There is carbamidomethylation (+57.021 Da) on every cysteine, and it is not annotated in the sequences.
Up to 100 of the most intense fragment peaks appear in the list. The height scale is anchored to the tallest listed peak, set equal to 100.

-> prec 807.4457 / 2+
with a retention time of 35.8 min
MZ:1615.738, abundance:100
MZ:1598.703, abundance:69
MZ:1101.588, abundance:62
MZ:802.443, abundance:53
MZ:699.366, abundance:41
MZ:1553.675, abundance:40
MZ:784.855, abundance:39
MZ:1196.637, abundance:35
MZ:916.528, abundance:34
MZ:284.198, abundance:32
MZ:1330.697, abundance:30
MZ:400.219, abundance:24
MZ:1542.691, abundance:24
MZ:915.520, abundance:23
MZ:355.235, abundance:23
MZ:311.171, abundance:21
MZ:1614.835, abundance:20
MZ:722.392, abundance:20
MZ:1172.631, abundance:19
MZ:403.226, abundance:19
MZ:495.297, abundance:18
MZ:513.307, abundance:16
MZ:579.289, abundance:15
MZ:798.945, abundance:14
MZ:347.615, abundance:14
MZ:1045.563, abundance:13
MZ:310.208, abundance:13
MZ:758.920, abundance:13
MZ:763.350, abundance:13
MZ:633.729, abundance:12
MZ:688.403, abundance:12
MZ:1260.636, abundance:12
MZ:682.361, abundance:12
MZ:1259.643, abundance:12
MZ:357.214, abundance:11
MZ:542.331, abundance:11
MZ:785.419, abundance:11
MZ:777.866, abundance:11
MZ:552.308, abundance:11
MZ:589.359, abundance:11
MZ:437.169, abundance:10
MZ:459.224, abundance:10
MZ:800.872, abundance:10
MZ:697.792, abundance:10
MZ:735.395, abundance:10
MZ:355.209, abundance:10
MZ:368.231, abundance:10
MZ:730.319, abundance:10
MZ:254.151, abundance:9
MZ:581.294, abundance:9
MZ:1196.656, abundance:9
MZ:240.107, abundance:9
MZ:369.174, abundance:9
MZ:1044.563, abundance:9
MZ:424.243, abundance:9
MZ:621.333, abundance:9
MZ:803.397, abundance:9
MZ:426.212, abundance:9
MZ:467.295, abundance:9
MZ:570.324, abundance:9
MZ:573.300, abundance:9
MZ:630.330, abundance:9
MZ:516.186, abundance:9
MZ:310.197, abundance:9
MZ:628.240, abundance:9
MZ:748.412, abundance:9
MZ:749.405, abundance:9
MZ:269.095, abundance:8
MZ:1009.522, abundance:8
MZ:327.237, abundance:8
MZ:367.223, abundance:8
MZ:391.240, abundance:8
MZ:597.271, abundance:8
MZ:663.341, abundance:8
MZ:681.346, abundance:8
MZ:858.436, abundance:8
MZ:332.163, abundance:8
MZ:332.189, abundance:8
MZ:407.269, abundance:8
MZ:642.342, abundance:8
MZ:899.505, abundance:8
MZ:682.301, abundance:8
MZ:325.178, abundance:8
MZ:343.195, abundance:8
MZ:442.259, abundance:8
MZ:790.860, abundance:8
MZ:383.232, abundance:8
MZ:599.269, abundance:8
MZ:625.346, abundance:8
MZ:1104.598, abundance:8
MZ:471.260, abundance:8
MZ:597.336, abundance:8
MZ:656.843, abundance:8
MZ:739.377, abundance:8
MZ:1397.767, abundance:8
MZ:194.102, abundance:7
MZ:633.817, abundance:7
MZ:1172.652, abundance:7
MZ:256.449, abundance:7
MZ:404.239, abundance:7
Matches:
- VALASAGELNTAIANAK, probability 0.99
Modifications: none
Molecular formula: C69H120N20O24
Intensity explained: 39%
Bond coverage: 11 of 16
Source protein: methylmalonate-semialdehyde dehydrogenase (CoA acylating) (iolA, A0A0H3C960)
Taxon: Caulobacter vibrioides
Order taken from the database: V1-A2, T11-I13, N15-K17
Explained peaks: 284.20 = b3+, 327.24 = a4+, 332.19 = y3+, 343.20 = ALAS internal, 355.24 = b4+, 357.21 = TAIA internal, 400.22 = LNTA internal, 403.23 = y4+, 442.26 = b5+, 495.30 = b6-H2O+, 513.31 = b6+, 542.33 = a7+, 552.31 = b7-H2O+, 570.32 = b7+, 621.33 = y13-H2O++, 630.33 = y13++, 656.84 = y14-H2O++, 681.35 = b8-H2O+, 688.40 = y7+, 699.37 = b8+, 722.39 = y15++, 749.41 = y16-NH3++, 785.42 = y8-NH3+, 798.95 = parent-NH3++, 802.44 = y8+, 915.52 = y9+, 1009.52 = b11-H2O+, 1044.56 = y10+, 1101.59 = y11+, 1172.63 = y12+, 1259.64 = y13+, 1260.64 = y13+ 13C, 1330.70 = y14+

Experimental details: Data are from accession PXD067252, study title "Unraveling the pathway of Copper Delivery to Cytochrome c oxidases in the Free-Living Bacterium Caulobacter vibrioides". The sample was sourced from Caulobacter vibrioides NA1000. Experimental condition: strain: NA1000; material: whole cells. The peptides result from digestion with trypsin. The instrument used was timsTOF Pro.